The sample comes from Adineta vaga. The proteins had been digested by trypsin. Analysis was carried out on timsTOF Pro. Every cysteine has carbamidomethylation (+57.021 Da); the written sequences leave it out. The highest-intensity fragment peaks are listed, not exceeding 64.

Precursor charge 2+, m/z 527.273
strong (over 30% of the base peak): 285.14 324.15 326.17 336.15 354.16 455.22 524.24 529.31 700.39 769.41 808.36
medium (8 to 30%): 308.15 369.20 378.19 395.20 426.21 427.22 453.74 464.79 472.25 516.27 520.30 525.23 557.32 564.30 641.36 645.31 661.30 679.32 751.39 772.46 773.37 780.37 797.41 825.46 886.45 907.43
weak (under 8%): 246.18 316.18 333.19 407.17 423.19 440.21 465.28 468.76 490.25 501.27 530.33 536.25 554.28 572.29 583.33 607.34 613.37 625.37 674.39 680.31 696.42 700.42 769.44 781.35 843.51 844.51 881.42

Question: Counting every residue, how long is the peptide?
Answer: Number of residues: 9.

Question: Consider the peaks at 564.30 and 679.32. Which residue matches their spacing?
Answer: A gap of 115.02 fits aspartate (D), residue mass 115.03.

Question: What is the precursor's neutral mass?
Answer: Taking the proton mass 1.00728 off the m/z and then multiplying by 2 gives 1052.531 Da.

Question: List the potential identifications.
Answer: FHS[Dehydrated]PIDDIK
Est. probability: 0.90

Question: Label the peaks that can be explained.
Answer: b2 = 285.14; int PID = 326.17; b3-H2O = 336.15; b3 = 354.16; int S[Dehydrated]PID = 395.20; y8 2+ = 453.74; y4 = 490.25; int PIDDI = 554.28; b5 = 564.30; b6 = 679.32; y6 = 700.39; y7-H2O = 751.39; y7 = 769.41; b8 = 907.43

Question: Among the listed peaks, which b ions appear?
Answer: b2, b3, b5, b6 and b8.

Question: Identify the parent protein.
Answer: Uncharacterized protein (IZO911_LOCUS2455, A0A813MVT6, Adineta steineri), residues 299 to 307; number of other genes with the same peptide: 1.

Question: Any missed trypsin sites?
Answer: Missed cleavages: none.

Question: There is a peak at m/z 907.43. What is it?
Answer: It is b8 at m/z 907.43: the first 8 residues (FHSPIDDI), charge 1+.